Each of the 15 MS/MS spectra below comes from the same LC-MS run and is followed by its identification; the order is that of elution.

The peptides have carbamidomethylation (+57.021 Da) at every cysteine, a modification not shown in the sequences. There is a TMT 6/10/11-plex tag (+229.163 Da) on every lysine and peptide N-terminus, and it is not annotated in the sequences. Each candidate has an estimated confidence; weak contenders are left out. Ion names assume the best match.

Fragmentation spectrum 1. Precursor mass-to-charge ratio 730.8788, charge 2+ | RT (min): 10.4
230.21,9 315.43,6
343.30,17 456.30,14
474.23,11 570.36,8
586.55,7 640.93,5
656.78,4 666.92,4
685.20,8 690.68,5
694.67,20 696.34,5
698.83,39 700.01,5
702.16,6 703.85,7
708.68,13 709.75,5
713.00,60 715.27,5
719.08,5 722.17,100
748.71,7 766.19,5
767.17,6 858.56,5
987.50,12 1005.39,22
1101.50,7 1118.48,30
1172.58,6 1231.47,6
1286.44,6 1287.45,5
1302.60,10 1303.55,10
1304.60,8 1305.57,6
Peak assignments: 343.30 b1, 456.30 b2, 474.23 y4, 570.36 b3, 722.17 parent-H2O^2, 858.56 b5, 987.50 b6, 1005.39 y8, 1118.48 y9, 1172.58 b8
Proposed sequence: IINQCENANR
Conf.: near certain
Runners-up: n/a
Modified residues: only the fixed ones
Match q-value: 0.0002
Order taken from the database: Q4-C5, N7-A8, N9-R10

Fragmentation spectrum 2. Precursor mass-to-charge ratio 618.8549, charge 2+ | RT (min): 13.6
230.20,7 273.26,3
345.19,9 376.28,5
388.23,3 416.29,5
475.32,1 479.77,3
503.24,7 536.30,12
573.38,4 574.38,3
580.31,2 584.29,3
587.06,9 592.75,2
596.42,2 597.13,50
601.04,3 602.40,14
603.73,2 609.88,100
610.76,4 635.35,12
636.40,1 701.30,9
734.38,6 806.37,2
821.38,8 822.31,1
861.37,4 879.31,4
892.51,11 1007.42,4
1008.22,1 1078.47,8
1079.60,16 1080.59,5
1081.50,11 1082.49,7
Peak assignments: 345.19 b1, 376.28 y1, 388.23 a2, 416.29 b2, 475.32 a3, 503.24 b3, 536.30 y2, 584.29 b4-H2O, 602.40 b4, 609.88 parent-H2O^2, 635.35 y3, 636.40 y3+i, 701.30 b5, 734.38 y4, 821.38 y5, 822.31 y5+i, 861.37 b6, 892.51 y6
Proposed sequence: DASVVCK
Conf.: near certain
Runners-up: n/a
Modified residues: only the fixed ones
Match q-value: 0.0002
Order taken from the database: none

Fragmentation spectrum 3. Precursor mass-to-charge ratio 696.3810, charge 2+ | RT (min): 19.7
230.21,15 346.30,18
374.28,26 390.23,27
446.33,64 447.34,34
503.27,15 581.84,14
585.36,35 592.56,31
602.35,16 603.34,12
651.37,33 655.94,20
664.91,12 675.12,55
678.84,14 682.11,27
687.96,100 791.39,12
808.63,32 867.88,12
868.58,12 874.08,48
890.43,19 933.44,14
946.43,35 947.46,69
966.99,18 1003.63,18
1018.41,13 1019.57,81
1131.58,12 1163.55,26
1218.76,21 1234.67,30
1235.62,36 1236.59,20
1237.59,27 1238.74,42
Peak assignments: 390.23 b1, 446.33 y4, 503.27 b2, 602.35 b3, 946.43 b6
Proposed sequence: CIVQTDAISR
Conf.: very likely
Runners-up: n/a
Modified residues: only the fixed ones
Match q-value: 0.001
Order taken from the database: Q4-D6, A7-R10

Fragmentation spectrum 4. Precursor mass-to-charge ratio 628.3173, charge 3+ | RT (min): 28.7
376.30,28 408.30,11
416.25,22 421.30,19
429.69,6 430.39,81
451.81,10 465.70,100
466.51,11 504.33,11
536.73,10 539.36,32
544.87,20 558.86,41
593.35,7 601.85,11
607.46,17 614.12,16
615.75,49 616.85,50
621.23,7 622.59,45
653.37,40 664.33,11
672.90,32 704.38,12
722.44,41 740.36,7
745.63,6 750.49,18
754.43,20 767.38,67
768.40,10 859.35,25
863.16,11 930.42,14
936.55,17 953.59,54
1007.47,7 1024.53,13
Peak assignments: 376.30 y1, 421.30 b5-H2O^2, 430.39 b5^2, 465.70 b6^2, 539.36 y2, 558.86 b7^2, 593.35 a3, 615.75 b8^2, 621.23 b3, 622.59 parent-H2O^3, 653.37 y3, 672.90 b9^2, 704.38 b4-H2O, 722.44 b4, 750.49 y4-NH3, 754.43 b10^2, 767.38 y4, 768.40 y4+i, 859.35 b5, 930.42 b6, 953.59 y5, 1007.47 y6-NH3, 1024.53 y6
Proposed sequence: EMMTHAWNNYK
Conf.: near certain
Runners-up: n/a
Modified residues: only the fixed ones
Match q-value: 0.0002
Order taken from the database: E1-M3

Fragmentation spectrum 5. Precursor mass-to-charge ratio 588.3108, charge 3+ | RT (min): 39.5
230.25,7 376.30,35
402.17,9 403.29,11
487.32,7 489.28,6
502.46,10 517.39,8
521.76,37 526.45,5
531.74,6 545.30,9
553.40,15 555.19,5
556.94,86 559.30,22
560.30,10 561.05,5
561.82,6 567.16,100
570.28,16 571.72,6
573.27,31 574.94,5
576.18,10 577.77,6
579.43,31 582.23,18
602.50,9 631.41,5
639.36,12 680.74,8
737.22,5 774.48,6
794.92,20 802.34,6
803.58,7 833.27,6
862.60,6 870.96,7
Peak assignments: 403.29 y3, 502.46 y4, 545.30 y9-H2O^2, 559.30 b3, 560.30 b3+i, 631.41 b9^2, 639.36 y5, 680.74 b10^2, 794.92 b12^2, 802.34 y6
Proposed sequence: MVVPSM(+15.99)AYHVIDR
Conf.: very likely
Runners-up: n/a
Modified residues: oxidation on M6
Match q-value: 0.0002
Order taken from the database: M1-V3, P4-A7, I11-D12

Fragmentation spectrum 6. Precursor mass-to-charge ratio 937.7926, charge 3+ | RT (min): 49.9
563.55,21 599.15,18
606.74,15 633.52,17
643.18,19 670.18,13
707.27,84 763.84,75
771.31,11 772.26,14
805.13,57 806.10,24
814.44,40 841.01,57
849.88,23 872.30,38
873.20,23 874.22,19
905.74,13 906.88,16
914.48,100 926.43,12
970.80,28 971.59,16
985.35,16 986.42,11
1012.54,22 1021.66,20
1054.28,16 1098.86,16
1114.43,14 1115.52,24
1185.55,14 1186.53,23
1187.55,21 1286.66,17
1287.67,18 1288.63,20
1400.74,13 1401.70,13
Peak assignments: 563.55 b8^2, 599.15 y4, 606.74 b9^2, 670.18 y5, 707.27 b11^2, 763.84 b12^2, 771.31 y6, 849.88 b14^2, 872.30 y7, 873.20 y7+i, 970.80 b16^2, 985.35 y8, 986.42 y8+i, 1114.43 y9, 1185.55 y10, 1286.66 y11
Proposed sequence: SIVQGCHNSAELTAEITTACTYR
Conf.: near certain
Runners-up: n/a
Modified residues: only the fixed ones
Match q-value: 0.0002
Order taken from the database: S1-N8, A10-E11, C20-R23

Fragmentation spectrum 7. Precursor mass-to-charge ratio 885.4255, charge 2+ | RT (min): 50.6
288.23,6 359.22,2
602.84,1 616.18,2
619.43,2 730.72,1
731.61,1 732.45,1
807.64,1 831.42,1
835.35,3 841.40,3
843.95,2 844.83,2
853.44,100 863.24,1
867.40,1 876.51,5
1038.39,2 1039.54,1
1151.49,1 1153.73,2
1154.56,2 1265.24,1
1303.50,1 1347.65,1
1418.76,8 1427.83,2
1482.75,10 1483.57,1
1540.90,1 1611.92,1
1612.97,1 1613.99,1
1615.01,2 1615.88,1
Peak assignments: 288.23 y2, 876.51 parent-H2O^2, 1482.75 b10, 1483.57 b10+i
Proposed sequence: EM(+15.99)LICTNMEDLR
Conf.: very likely
Runners-up: n/a
Modified residues: oxidation on M2
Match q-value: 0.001
Order taken from the database: E1-D10, L11-R12

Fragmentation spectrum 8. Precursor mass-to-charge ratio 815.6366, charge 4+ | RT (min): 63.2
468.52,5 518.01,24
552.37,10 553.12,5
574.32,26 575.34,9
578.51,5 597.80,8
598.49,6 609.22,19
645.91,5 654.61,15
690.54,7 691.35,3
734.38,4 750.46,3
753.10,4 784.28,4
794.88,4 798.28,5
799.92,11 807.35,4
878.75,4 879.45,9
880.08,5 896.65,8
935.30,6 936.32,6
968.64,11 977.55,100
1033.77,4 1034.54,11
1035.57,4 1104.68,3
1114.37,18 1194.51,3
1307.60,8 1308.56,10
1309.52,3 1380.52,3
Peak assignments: 518.01 b8^2, 574.32 y3, 575.34 y3+i, 597.80 b9^2, 654.61 b10^2, 734.38 y4, 750.46 b5, 807.35 b6, 878.75 y13^2, 935.30 b7, 1033.77 y16^2, 1034.54 b8, 1035.57 b8+i, 1194.51 b9, 1307.60 b10
Proposed sequence: GYQGDGQVCLPVDPCQTSYGNCPTK
Conf.: very likely
Runners-up: n/a
Modified residues: only the fixed ones
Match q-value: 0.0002
Order taken from the database: G1-D5, P11-V12, D13-N21, P23-K25

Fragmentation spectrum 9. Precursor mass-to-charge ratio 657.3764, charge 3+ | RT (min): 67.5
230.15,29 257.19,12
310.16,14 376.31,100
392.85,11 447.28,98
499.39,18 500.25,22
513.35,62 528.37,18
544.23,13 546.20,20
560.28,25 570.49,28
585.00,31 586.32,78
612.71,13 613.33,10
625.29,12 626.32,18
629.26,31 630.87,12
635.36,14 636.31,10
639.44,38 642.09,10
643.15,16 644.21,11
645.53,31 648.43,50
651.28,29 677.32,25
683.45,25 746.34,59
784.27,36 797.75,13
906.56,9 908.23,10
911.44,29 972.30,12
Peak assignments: 257.19 y2^2, 376.31 y1, 392.85 y5^2, 500.25 y7^2, 513.35 y2, 528.37 b9-H2O^2 or b4-H2O, 546.20 b4, 585.00 b10-H2O^2, 612.71 y9^2, 626.32 y3, 635.36 b11-H2O^2, 683.45 y4, 746.34 b6, 784.27 y5, 797.75 b14^2 or y13-H2O^2, 972.30 b8
Proposed sequence: AGGMLSPETLTGIHK
Conf.: near certain
Runners-up: n/a
Modified residues: only the fixed ones
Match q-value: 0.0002
Order taken from the database: A1-M4, L5-S6, P7-E8, T9-L10

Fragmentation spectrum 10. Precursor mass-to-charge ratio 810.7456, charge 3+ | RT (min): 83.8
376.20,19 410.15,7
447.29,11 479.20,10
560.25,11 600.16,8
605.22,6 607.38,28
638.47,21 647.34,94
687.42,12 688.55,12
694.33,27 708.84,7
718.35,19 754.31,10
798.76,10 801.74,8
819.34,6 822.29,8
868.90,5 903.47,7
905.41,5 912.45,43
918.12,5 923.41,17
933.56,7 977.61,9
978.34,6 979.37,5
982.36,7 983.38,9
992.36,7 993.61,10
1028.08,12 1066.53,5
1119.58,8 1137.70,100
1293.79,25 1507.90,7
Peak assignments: 376.20 y1, 447.29 y2, 560.25 b8-H2O^2, 605.22 b3, 607.38 y3, 638.47 y9-H2O^2, 647.34 y9^2, 694.33 y4, 718.35 b4, 754.31 b11^2, 819.34 b5, 822.29 y5, 868.90 b13^2, 903.47 b14-H2O^2, 905.41 y6-H2O, 912.45 b14^2, 923.41 y6, 983.38 b15-H2O^2, 992.36 b15^2, 1028.08 b16^2, 1066.53 b7, 1119.58 b8-H2O, 1137.70 b8, 1293.79 y9, 1507.90 b11
Proposed sequence: DFLLTCSAPCITQSCAK
Conf.: near certain
Runners-up: n/a
Modified residues: only the fixed ones
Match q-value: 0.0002
Order taken from the database: D1-L3, C6-S7, P9-I11

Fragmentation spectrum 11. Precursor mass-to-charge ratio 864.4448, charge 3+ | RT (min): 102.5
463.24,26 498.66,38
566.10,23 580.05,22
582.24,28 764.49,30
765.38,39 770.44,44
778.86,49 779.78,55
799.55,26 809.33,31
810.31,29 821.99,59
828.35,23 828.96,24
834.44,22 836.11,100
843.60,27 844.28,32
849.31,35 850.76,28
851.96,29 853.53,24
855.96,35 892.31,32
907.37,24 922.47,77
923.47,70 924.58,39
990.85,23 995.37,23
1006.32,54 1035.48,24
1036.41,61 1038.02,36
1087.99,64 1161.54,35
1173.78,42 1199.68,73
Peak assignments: 463.24 b6^2, 580.05 b8^2, 582.24 y4, 764.49 b5, 778.86 b11^2, 809.33 y6, 834.44 y13^2, 892.31 b13^2, 907.37 b6-NH3, 922.47 y7, 995.37 b7, 1035.48 y8
Proposed sequence: GLHNLCAYCTHILNLYFPR
Conf.: very likely
Runners-up: n/a
Modified residues: only the fixed ones
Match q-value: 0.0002
Order taken from the database: G1-L5, C9-H11, N14-L15, Y16-R19

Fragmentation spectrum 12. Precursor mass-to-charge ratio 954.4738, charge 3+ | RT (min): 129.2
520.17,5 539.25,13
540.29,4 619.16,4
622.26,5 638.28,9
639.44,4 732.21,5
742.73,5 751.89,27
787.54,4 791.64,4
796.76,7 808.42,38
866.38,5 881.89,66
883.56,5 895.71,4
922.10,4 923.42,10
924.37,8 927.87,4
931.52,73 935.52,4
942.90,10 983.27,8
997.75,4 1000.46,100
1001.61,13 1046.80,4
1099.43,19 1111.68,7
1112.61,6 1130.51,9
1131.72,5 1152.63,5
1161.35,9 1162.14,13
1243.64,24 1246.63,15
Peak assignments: 751.89 b12^2, 808.42 b13^2, 866.38 y15^2, 881.89 b14^2, 931.52 b15^2, 1000.46 y8, 1001.61 y8+i, 1099.43 y9, 1130.51 b8, 1243.64 b9, 1246.63 y10
Proposed sequence: VTSTDSYFLSDGLFVPEDQLENR
Conf.: very likely
Runners-up: n/a
Modified residues: only the fixed ones
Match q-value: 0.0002
Order taken from the database: V1-F8, S10-G12, P16-R23

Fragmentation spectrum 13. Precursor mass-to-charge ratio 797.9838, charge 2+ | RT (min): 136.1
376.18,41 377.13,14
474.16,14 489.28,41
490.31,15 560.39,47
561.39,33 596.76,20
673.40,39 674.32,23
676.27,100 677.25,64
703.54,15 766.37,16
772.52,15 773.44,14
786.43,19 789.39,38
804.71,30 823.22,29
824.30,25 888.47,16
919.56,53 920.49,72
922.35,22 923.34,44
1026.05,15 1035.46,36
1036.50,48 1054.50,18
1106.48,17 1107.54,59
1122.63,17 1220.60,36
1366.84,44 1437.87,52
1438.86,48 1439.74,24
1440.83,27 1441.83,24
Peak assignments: 376.18 y1, 377.13 y1+i, 474.16 b2, 489.28 y2, 490.31 y2+i, 560.39 y3, 673.40 y4, 676.27 b4, 772.52 y5, 789.39 parent-H2O^2, 823.22 b5, 919.56 y6, 922.35 b6, 1035.46 b7, 1106.48 b8
Proposed sequence: PFSDFVLALK
Conf.: near certain
Runners-up: n/a
Modified residues: only the fixed ones
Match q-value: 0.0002
Order taken from the database: P1-F2, S3-D4

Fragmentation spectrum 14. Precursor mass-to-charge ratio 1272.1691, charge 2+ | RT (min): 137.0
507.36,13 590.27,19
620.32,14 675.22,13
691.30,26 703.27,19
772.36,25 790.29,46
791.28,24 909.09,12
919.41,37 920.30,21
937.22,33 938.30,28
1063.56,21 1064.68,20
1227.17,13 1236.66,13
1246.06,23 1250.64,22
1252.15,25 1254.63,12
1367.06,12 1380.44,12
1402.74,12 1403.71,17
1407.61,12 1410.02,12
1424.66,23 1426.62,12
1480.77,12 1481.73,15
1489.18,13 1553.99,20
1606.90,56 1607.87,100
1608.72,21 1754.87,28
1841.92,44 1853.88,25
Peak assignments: 507.36 y2, 590.27 b3, 620.32 y3, 675.22 a4, 691.30 y4, 703.27 b4, 772.36 b5-H2O or y5-H2O, 790.29 y5 or b5, 919.41 b6-H2O, 920.30 b6-H2O+i, 937.22 b6, 1063.56 y7, 1236.66 b9, 1480.77 b11, 1606.90 y12
Proposed sequence: VTCISFPTTEDCIVAIMK
Conf.: near certain
Runners-up: n/a
Modified residues: only the fixed ones
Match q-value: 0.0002
Order taken from the database: V1-C3, S5-F6, P7-T9, E10-D11, C12-V14, M17-K18

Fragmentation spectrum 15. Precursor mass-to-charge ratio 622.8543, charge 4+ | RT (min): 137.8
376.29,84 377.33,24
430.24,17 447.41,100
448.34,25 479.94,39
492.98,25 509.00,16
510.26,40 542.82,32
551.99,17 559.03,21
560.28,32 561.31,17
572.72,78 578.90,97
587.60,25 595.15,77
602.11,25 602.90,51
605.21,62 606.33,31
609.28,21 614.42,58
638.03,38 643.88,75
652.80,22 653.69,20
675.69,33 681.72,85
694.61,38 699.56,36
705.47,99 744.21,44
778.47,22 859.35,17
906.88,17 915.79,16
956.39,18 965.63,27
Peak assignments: 376.29 y1, 377.33 y1+i, 430.24 y2-NH3 or b6^2, 447.41 y2, 448.34 y2+i, 492.98 y7^2, 560.28 y3, 643.88 y10^2 or b10-H2O^2, 652.80 b10^2, 694.61 b11-H2O^2, 859.35 b6, 915.79 b15^2
Proposed sequence: TWGADVVNMTTVPEVVLAK
Conf.: very likely
Runners-up: n/a
Modified residues: only the fixed ones
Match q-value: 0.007
Order taken from the database: T1-V6, V7-T10, T11-V12, P13-V15

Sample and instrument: Sample source (organism): Mus musculus. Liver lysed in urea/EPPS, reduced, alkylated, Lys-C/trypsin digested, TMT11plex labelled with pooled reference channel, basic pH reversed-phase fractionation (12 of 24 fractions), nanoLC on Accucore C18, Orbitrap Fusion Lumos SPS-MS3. Recorded for this sample: material: liver; strain: Collaborative Cross inbred strains (mixed); mixed: 10 Collaborative Cross mice of both sexes plus pooled reference channel. enzyme=trypsin. Data were collected with CID fragmentation on Orbitrap Fusion Lumos. Fragment m/z values are accurate only to about 0.5.